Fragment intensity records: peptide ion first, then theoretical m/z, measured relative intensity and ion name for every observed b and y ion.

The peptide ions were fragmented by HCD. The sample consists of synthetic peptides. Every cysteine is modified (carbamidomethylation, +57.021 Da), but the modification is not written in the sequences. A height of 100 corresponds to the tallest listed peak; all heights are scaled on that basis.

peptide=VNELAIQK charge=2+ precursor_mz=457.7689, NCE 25
(147.113 m/z, 13) (y1)
(214.119 m/z, 54) (b2)
(275.171 m/z, 18) (y2)
(343.161 m/z, 23) (b3)
(388.255 m/z, 20) (y3)
(408.235 m/z, 9) (y7++)
(456.245 m/z, 4) (b4)
(459.293 m/z, 64) (y4)
(527.282 m/z, 4) (b5)
(572.377 m/z, 51) (y5)
(640.366 m/z, 1) (b6)
(701.419 m/z, 100) (y6)
(815.462 m/z, 87) (y7)

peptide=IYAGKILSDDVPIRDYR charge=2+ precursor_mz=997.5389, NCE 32
(175.119 m/z, 8) (y1)
(277.155 m/z, 4) (b2)
(338.182 m/z, 100) (y2)
(453.209 m/z, 4) (y3)
(533.308 m/z, 8) (b5)
(646.392 m/z, 17) (b6)
(759.476 m/z, 8) (b7)
(819.447 m/z, 8) (y6)
(859.465 m/z, 8) (y15++)
(918.516 m/z, 29) (y7)
(961.535 m/z, 8) (b9)
(1033.542 m/z, 17) (y8)
(1076.562 m/z, 12) (b10)
(1656.896 m/z, 29) (b15)

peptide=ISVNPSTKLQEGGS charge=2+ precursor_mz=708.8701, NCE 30
(106.050 m/z, 8) (y1)
(163.071 m/z, 8) (y2)
(201.123 m/z, 37) (b2)
(220.093 m/z, 3) (y3)
(300.192 m/z, 6) (b3)
(349.135 m/z, 6) (y4)
(414.235 m/z, 31) (b4)
(477.194 m/z, 5) (y5)
(502.256 m/z, 36) (y10++)
(511.287 m/z, 3) (b5)
(559.278 m/z, 11) (y11++)
(590.278 m/z, 3) (y6)
(718.373 m/z, 8) (y7)
(819.421 m/z, 7) (y8)
(906.453 m/z, 12) (y9)
(940.546 m/z, 4) (b9)
(1003.505 m/z, 100) (y10)
(1068.605 m/z, 5) (b10)
(1117.548 m/z, 25) (y11)
(1216.617 m/z, 6) (y12)
(1303.649 m/z, 6) (y13)

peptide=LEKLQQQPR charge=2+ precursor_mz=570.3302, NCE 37
(175.119 m/z, 6) (y1)
(243.134 m/z, 11) (b2)
(272.172 m/z, 28) (y2)
(371.229 m/z, 7) (b3)
(400.230 m/z, 12) (y3)
(449.267 m/z, 40) (y7++)
(484.313 m/z, 16) (b4)
(513.788 m/z, 8) (y8++)
(528.289 m/z, 32) (y4)
(612.372 m/z, 1) (b5)
(656.347 m/z, 87) (y5)
(740.430 m/z, 2) (b6)
(769.432 m/z, 100) (y6)
(897.526 m/z, 42) (y7)
(1026.569 m/z, 8) (y8)

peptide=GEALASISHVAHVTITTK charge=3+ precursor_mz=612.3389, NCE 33
(147.113 m/z, 16) (y1)
(187.071 m/z, 100) (b2)
(248.160 m/z, 19) (y2)
(258.108 m/z, 99) (b3)
(349.208 m/z, 26) (y3)
(371.193 m/z, 7) (b4)
(400.237 m/z, 4) (y7++)
(442.230 m/z, 2) (b5)
(462.292 m/z, 8) (y4)
(553.819 m/z, 20) (y10++)
(563.340 m/z, 20) (y5)
(597.336 m/z, 40) (y11++)
(653.878 m/z, 13) (y12++)
(662.408 m/z, 12) (y6)
(697.394 m/z, 49) (y13++)
(732.912 m/z, 89) (y14++)
(789.454 m/z, 26) (y15++)
(799.467 m/z, 17) (y7)
(824.973 m/z, 23) (y16++)
(870.504 m/z, 41) (y8)
(969.573 m/z, 21) (y9)
(1106.632 m/z, 10) (y10)
(1193.664 m/z, 12) (y11)

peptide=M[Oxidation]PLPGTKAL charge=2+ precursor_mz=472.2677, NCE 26
(132.102 m/z, 5) (y1)
(203.139 m/z, 8) (y2)
(245.095 m/z, 28) (b2)
(293.682 m/z, 7) (y6++)
(331.234 m/z, 3) (y3)
(350.224 m/z, 4) (y7++)
(358.180 m/z, 49) (b3)
(371.202 m/z, 1) (b7++)
(398.750 m/z, 2) (y8++)
(406.720 m/z, 8) (b8++)
(432.282 m/z, 1) (y4)
(489.303 m/z, 3) (y5)
(586.356 m/z, 100) (y6)
(613.301 m/z, 4) (b6)
(699.440 m/z, 12) (y7)
(741.396 m/z, 4) (b7)
(796.493 m/z, 8) (y8)
(812.433 m/z, 2) (b8)

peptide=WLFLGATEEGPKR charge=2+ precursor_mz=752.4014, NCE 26
(175.119 m/z, 8) (y1)
(300.171 m/z, 65) (b2)
(400.267 m/z, 2) (y3)
(447.239 m/z, 52) (b3)
(457.288 m/z, 13) (y4)
(472.743 m/z, 6) (y9++)
(529.285 m/z, 10) (y10++)
(560.323 m/z, 12) (b4)
(586.331 m/z, 12) (y5)
(602.820 m/z, 80) (y11++)
(617.345 m/z, 4) (b5)
(659.362 m/z, 19) (y12++)
(688.382 m/z, 9) (b6)
(715.373 m/z, 12) (y6)
(816.421 m/z, 21) (y7)
(887.458 m/z, 22) (y8)
(944.480 m/z, 100) (y9)
(1047.515 m/z, 2) (b9)
(1057.564 m/z, 43) (y10)
(1204.632 m/z, 63) (y11)
(1317.716 m/z, 4) (y12)
(1329.684 m/z, 2) (b12)

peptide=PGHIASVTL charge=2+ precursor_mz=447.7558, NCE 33
(132.102 m/z, 75) (y1)
(155.081 m/z, 4) (b2)
(233.150 m/z, 100) (y2)
(238.634 m/z, 4) (b5++)
(282.150 m/z, 18) (b6++)
(292.140 m/z, 69) (b3)
(382.208 m/z, 13) (b8++)
(405.224 m/z, 41) (b4)
(476.262 m/z, 49) (b5)
(490.287 m/z, 2) (y5)
(563.294 m/z, 63) (b6)
(662.362 m/z, 25) (b7)
(763.410 m/z, 12) (b8)

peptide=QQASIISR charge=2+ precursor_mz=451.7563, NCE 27
(175.119 m/z, 10) (y1)
(244.663 m/z, 2) (y4++)
(257.124 m/z, 9) (b2)
(262.151 m/z, 34) (y2)
(323.698 m/z, 2) (y6++)
(328.162 m/z, 3) (b3)
(375.235 m/z, 70) (y3)
(488.319 m/z, 38) (y4)
(575.351 m/z, 64) (y5)
(646.388 m/z, 100) (y6)
(774.447 m/z, 6) (y7)

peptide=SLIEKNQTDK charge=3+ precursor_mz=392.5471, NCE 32
(147.113 m/z, 65) (y1)
(201.123 m/z, 70) (b2)
(246.127 m/z, 2) (y4++)
(262.140 m/z, 29) (y2)
(363.187 m/z, 39) (y3)
(367.196 m/z, 39) (y6++)
(431.717 m/z, 24) (y7++)
(488.259 m/z, 49) (y8++)
(491.246 m/z, 20) (y4)
(544.801 m/z, 2) (y9++)
(605.289 m/z, 93) (y5)
(733.384 m/z, 100) (y6)
(862.427 m/z, 75) (y7)

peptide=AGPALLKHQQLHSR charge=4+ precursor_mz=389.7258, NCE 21
(129.066 m/z, 11) (b2)
(226.119 m/z, 2) (b3)
(262.151 m/z, 2) (y2)
(302.495 m/z, 5) (y7+++)
(382.888 m/z, 3) (y9+++)
(384.709 m/z, 2) (y6++)
(399.210 m/z, 3) (y3)
(420.583 m/z, 11) (y10+++)
(444.262 m/z, 22) (y11+++)
(453.239 m/z, 7) (y7++)
(476.613 m/z, 100) (y12+++)
(495.620 m/z, 74) (y13+++)
(512.294 m/z, 1) (y4)
(517.286 m/z, 5) (y8++)
(573.828 m/z, 11) (y9++)
(630.370 m/z, 11) (y10++)
(640.353 m/z, 2) (y5)
(665.889 m/z, 11) (y11++)
(768.411 m/z, 1) (y6)

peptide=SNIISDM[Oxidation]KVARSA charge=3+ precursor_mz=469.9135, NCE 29
(177.087 m/z, 1) (y2)
(202.082 m/z, 67) (b2)
(315.166 m/z, 12) (b3)
(316.198 m/z, 1) (y6++)
(333.188 m/z, 4) (y3)
(389.716 m/z, 28) (y7++)
(404.225 m/z, 16) (y4)
(447.229 m/z, 10) (y8++)
(490.745 m/z, 100) (y9++)
(503.294 m/z, 17) (y5)
(515.282 m/z, 28) (b5)
(538.276 m/z, 5) (b10++)
(547.287 m/z, 77) (y10++)
(603.829 m/z, 35) (y11++)
(631.389 m/z, 8) (y6)
(660.851 m/z, 2) (y12++)
(778.424 m/z, 3) (y7)
(893.451 m/z, 3) (y8)
(980.483 m/z, 9) (y9)

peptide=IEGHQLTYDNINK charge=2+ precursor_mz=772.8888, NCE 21
(147.113 m/z, 5) (y1)
(243.134 m/z, 5) (b2)
(261.156 m/z, 24) (y2)
(300.155 m/z, 2) (b3)
(374.240 m/z, 3) (y3)
(437.214 m/z, 25) (b4)
(488.283 m/z, 24) (y4)
(565.273 m/z, 26) (b5)
(586.273 m/z, 12) (b10++)
(603.310 m/z, 9) (y5)
(623.315 m/z, 19) (y10++)
(642.815 m/z, 6) (b11++)
(651.826 m/z, 100) (y11++)
(678.357 m/z, 25) (b6)
(699.836 m/z, 5) (b12++)
(716.347 m/z, 30) (y12++)
(766.373 m/z, 13) (y6)
(779.405 m/z, 11) (b7)
(867.421 m/z, 26) (y7)
(942.468 m/z, 6) (b8)
(980.505 m/z, 26) (y8)
(1057.495 m/z, 21) (b9)
(1108.563 m/z, 24) (y9)
(1171.538 m/z, 7) (b10)
(1284.622 m/z, 19) (b11)
(1302.644 m/z, 7) (y11)
(1398.665 m/z, 6) (b12)

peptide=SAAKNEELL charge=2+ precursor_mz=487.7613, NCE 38
(132.102 m/z, 100) (y1)
(159.076 m/z, 55) (b2)
(230.114 m/z, 9) (b3)
(245.186 m/z, 24) (y2)
(301.151 m/z, 3) (b6++)
(358.208 m/z, 9) (b4)
(472.251 m/z, 17) (b5)
(601.294 m/z, 31) (b6)
(730.337 m/z, 40) (b7)
(745.409 m/z, 4) (y6)
(816.446 m/z, 4) (y7)
(843.421 m/z, 3) (b8)